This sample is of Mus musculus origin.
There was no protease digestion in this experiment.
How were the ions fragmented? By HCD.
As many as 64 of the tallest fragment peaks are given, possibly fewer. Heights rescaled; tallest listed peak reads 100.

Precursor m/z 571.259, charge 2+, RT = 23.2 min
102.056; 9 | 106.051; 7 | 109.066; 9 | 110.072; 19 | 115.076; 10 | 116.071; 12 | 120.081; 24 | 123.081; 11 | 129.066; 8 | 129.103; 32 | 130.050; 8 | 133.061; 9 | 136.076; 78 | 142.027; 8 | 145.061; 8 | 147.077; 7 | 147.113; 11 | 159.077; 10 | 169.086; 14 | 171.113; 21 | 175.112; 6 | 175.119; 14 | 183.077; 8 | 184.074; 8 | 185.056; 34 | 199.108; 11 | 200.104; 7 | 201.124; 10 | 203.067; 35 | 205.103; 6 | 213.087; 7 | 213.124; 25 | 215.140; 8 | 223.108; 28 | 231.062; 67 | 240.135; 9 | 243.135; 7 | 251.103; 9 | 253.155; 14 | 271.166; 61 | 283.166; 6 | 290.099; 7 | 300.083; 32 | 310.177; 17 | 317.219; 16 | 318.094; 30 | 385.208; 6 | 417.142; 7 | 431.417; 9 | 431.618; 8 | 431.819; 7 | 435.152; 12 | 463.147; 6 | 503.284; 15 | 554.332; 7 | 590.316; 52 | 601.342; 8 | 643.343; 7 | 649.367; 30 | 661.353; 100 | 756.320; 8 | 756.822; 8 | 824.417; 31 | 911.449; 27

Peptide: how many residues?
A total of 11 residues.

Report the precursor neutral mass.
First m/z − 1.00728, then × 2: 1140.503 Da.

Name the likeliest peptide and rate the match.
DDSYASGEGLK
Chance of being right: 0.99

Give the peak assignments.
147.113: y_1 | 317.219: y_3 | 503.284: y_5 | 590.316: y_6 | 661.353: y_7 | 824.417: y_8 | 911.449: y_9 | 231.062: b_2 | 318.094: b_3 | 129.103: y_1-H2O | 643.343: y_7-H2O | 300.083: b_3-H2O | 463.147: b_4-H2O | 203.067: a_2 | 290.099: a_3 | 145.061: SG internal | 159.077: AS internal | 171.113: GL internal | 223.108: SY-CO internal | 251.103: SY internal | 102.056: imm(E) | 136.076: imm(Y)

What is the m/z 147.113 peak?
That peak, m/z 147.113, is y_1: the last residue (K), charge 1+.

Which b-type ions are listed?
b2 and b3.

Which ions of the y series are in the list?
y1, y3, y5, y6, y7, y8 and y9.

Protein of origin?
IQ motif and SEC7 domain-containing protein 1 (Iqsec1, Q8R0S2), residues 906 to 916.